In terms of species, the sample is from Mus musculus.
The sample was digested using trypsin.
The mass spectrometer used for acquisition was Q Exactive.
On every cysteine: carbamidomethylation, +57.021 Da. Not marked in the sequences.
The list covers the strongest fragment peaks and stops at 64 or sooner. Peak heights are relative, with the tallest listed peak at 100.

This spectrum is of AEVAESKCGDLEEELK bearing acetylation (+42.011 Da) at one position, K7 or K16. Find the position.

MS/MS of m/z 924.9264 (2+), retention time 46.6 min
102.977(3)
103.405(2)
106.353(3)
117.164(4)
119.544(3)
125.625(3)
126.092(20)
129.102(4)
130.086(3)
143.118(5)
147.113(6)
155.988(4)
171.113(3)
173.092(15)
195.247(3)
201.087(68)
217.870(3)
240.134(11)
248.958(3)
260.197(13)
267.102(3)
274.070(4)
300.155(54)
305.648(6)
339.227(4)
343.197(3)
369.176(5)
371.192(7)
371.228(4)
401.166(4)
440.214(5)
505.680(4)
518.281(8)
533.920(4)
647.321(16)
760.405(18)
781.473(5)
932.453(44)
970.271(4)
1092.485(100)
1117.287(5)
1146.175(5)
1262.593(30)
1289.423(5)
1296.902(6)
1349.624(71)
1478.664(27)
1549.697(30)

y6 at 760.405, y8 at 932.453 and y9 at 1092.485 will fit K7 but will not fit K16. Site assignment: K7 (AEVAESK[Acetyl]CGDLEEELK).

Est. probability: 0.99
Fragment ions:
y1: 147.113
y2: 260.197
y4: 518.281
y5: 647.321
y6: 760.405
y8: 932.453
y9: 1092.485
y10: 1262.593
y11: 1349.624
y12: 1478.664
y13: 1549.697
b2: 201.087
b3: 300.155
b4: 371.192
y1-H2O: 129.102
y1-NH3: 130.086
y3-H2O: 371.228
a2: 173.092
a4: 343.197
VA internal: 171.113
imm(K(ac)-NH3): 126.092
imm(K(ac)): 143.118